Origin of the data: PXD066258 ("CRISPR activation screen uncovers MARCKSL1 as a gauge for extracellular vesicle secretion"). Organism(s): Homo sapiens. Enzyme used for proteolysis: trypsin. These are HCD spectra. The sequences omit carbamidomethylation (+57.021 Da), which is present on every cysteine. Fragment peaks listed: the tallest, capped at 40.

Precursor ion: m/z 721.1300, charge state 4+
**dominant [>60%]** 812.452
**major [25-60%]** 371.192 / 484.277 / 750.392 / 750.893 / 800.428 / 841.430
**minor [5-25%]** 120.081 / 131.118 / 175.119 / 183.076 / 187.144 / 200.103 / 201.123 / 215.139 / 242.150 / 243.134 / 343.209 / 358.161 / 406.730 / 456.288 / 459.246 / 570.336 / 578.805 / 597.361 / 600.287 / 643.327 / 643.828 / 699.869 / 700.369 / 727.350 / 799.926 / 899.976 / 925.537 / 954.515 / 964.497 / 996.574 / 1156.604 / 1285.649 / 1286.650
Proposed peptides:
- NMRLPDPFTPNLKVDMLSEINIAPR (confidence 85%)
Error: -2.8 ppm
Bonds covered: 6 of 24
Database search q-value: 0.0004
Protein: CCR4-NOT transcription complex subunit 1 (CNOT1, A5YKK6)
Taxon: Homo sapiens
Peak identities:
  120.081 immonium F
  175.119 y1
  343.209 y3
  406.730 y7^2
  456.288 y4
  570.336 y5
  727.350 b6
  812.452 y7
  1156.604 b20^2
Apparently also in the isolation window: IQEIIEDLEAQVTLECAIPQKFHR/4 at m/z 720.88, with b2 242.150, b3 371.192, y3 459.246, b4 484.277, b5 597.361, b7 841.430, y7 925.537, b8 954.515, y8 996.574, y10 1285.649